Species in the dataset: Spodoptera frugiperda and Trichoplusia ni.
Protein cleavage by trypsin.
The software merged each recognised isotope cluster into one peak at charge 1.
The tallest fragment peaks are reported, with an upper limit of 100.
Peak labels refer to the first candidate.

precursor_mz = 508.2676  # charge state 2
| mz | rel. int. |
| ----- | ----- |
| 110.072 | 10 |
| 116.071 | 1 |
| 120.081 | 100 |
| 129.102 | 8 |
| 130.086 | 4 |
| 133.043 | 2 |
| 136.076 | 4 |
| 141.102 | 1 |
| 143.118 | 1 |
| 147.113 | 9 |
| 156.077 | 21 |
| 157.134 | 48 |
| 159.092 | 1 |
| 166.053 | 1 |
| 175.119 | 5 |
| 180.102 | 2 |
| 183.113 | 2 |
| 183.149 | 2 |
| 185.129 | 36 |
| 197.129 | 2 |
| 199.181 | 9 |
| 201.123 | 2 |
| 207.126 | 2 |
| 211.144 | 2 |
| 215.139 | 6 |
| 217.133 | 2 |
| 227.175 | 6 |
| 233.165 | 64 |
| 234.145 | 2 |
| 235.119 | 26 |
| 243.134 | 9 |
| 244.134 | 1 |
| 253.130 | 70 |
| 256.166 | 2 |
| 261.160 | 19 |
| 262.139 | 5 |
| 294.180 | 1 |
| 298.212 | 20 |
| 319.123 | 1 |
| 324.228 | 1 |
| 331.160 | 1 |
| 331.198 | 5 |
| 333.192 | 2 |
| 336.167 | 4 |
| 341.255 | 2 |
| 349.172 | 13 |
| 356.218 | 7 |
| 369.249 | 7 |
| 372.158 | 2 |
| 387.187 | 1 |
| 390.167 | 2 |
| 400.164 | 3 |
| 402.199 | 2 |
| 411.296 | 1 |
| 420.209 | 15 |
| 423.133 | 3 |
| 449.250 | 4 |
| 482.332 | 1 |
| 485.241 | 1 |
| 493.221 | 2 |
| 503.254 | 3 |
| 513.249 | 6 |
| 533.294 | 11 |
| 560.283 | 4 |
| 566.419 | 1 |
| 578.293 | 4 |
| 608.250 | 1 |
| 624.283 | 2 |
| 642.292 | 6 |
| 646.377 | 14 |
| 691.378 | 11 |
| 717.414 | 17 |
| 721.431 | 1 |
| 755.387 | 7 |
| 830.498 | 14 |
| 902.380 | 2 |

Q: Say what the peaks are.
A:
* 110.072 = Imm-H
* 120.081 = Imm-F
* 156.077 = y1+
* 199.181 = int(LL-CO)
* 215.139 = int(LE-CO)
* 227.175 = int(LL)
* 233.165 = a2+
* 235.119 = y2-H2O+
* 243.134 = int(LE)
* 253.130 = y2+
* 261.160 = b2+
* 336.167 = y3-CH4SO+
* 356.218 = int(LLE)
* 372.158 = int(ELM(ox)-H2O)
* 390.167 = int(ELM(ox))
* 400.164 = y3+
* 449.250 = y4-CH4SO+
* 503.254 = int(LELM(ox))
* 513.249 = y4+
* 578.293 = y5-CH4SO+
* 624.283 = y5-H2O+
* 642.292 = y5+
* 691.378 = y6-CH4SO+

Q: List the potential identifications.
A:
1. FLLELM(ox)PH - 99%

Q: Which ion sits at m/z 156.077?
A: That peak, m/z 156.077, is y1+: the last residue (H), charge 1+.